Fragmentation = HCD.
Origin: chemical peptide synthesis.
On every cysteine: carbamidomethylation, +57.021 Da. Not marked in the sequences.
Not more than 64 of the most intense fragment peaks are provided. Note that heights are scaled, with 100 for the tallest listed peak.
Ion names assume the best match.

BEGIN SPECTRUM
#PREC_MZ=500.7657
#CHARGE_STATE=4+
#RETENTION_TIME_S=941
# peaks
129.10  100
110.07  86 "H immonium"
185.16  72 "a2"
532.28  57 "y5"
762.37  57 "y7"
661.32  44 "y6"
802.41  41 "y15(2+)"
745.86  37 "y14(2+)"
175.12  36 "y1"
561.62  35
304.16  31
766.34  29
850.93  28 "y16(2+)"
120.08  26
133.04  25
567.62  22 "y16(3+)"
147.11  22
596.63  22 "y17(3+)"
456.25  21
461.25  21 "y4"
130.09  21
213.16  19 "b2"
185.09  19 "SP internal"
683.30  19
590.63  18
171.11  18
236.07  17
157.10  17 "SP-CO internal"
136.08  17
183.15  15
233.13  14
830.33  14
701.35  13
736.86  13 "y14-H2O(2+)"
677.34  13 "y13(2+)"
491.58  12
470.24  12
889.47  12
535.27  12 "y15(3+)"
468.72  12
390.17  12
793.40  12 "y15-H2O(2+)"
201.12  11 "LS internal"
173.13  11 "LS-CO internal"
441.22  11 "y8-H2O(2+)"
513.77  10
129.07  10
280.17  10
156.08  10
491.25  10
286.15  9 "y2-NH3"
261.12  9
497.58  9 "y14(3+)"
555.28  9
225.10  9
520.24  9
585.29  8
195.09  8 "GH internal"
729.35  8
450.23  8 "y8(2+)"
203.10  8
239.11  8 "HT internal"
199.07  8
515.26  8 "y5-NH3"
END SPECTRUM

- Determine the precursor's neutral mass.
  1999.034 Da, which is the difference m/z − 1.00728 multiplied by 4.

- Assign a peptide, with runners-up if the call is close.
  VLSPLHRGPSGHTEASAQR
P(correct): 99%
Other possibilities: nothing close

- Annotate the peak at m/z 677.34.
  The ion y13(2+) gives the peak at m/z 677.34; it corresponds to the last 13 residues (RGPSGHTEASAQR), charge 2+.

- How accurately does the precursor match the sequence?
  The theoretical m/z is 500.7660, which gives an error of -0.5 ppm.

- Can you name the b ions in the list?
  b2.